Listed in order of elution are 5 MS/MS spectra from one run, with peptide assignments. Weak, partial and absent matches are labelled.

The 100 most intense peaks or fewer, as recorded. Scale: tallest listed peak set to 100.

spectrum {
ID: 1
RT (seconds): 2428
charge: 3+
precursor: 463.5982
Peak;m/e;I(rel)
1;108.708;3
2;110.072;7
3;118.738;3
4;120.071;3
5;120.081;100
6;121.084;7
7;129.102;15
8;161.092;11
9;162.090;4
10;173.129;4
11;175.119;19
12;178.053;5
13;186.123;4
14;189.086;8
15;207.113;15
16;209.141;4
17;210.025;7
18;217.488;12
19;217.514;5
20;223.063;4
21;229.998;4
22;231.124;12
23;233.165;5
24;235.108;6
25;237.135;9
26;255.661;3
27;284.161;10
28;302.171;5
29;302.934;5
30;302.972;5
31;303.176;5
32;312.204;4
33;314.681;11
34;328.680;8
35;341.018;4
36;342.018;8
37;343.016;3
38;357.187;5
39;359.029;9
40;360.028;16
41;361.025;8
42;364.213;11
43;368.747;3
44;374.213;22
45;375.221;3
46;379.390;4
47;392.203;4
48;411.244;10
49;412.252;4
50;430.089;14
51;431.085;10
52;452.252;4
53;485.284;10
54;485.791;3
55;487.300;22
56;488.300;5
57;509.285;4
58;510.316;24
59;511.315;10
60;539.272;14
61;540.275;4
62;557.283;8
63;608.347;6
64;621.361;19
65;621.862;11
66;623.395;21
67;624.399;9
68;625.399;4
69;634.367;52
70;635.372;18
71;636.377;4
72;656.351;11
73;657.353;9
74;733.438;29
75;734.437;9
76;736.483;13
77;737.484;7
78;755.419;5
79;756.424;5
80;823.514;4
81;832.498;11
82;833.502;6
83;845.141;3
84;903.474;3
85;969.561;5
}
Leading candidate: FSGKHVVFIAQR (very high)
Peak assignments:
H immonium 110.07
F immonium 120.08
F immonium M+1 121.08
y1 175.12
int GK 186.12
a2 207.11
int HV-CO 209.14
b2 235.11
int HV 237.14
b6²⁺ 328.68
y3-NH3 357.19
y3 374.21
y3 M+1 375.22
y8²⁺ 485.28
y4 487.30
y4 M+1 488.30
b5-H2O 539.27
b5-H2O M+1 540.28
b5 557.28
y11²⁺ 621.36
y11²⁺ M+1 621.86
y5 634.37
y5 M+1 635.37
y5 M+2 636.38
b6 656.35
b6 M+1 657.35
y6 733.44
y6 M+1 734.44
b7 755.42
b7 M+1 756.42
y7 832.50
y7 M+1 833.50
y8 969.56

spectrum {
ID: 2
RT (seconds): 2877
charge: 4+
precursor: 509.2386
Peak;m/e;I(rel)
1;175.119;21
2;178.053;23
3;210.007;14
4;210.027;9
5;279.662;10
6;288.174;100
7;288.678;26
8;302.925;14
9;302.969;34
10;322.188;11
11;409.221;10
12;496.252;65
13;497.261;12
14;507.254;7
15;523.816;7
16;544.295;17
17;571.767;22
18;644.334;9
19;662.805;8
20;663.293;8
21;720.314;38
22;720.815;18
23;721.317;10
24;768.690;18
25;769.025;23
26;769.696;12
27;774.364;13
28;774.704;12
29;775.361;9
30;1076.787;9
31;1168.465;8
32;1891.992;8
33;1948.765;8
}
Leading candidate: GSKWNTRESYDDVSSFR (high)
Peak assignments:
y1 175.12
y2 322.19
y3 409.22
y4 496.25
b11²⁺ 662.81
b12²⁺ 720.31
b12²⁺ M+1 720.82
b12²⁺ M+2 721.32

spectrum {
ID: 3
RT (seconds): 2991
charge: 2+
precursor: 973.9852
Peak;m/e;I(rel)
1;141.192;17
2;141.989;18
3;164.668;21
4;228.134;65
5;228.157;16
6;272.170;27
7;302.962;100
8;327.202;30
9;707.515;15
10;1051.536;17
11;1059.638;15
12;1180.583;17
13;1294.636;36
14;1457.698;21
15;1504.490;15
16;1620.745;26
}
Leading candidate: INVYYNESSSQKYVPR (high)
Peak assignments:
b2 228.13
y2 272.17
b3 327.20
y10 1180.58
y11 1294.64
y12 1457.70
y13 1620.75

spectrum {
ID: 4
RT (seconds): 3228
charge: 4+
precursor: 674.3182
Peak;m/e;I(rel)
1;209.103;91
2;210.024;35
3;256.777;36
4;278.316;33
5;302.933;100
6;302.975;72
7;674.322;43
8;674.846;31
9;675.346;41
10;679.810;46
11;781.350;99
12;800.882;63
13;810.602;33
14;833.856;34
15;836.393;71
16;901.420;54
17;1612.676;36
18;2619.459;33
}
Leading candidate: AHLSENELEALEKNDMEQM(+15.99)KYR (very low); alternatively AHLSENELEALEKNDM(+15.99)EQMKYR (very low)
These differ only in where the modification sits.
Peak assignments, taking the likeliest candidate:
b2 209.10
p⁴⁺ 674.32
y10²⁺ 679.81
b7 781.35
y12²⁺ 800.88
y13²⁺ 836.39

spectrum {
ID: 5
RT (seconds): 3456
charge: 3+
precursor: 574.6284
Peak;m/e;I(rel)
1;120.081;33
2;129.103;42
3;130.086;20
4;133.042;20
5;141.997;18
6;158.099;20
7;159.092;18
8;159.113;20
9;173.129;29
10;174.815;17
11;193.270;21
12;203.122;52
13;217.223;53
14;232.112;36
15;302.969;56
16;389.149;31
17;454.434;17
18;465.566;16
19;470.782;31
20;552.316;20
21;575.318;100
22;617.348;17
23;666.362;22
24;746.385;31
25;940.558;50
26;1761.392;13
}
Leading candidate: MVC(+57.02)VEYPGVVRDVAK (high)
Peak assignments:
y1-H2O 129.10
y1-NH3 130.09
C(cam) immonium 133.04
y3²⁺ 159.11
a2 203.12
int C(+57.02)VE 389.15
y9²⁺ 470.78
y10²⁺ 552.32
y13²⁺ 746.39
y9 940.56

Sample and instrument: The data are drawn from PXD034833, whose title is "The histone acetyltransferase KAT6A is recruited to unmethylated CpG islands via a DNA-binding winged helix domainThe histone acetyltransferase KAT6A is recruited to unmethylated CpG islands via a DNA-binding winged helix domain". Source species: Homo sapiens. Affinity purification–mass spectrometry to identify interaction partners of the histone acetyltransferase KAT6A. FLAG-HA-tagged wild-type KAT6A, a winged helix WH1 KQ-AA DNA-binding mutant and a FLAG-HA-GFP control were stably expressed in HEK293 cells and immunoprecipitated, in biological triplicates. Conditions of this sample: strain: HEK293; material: cells; extract: FLAG immunoprecipitation. Cleaved with trypsin. Tandem mass spectra were obtained on Q Exactive HF by means of HCD fragmentation.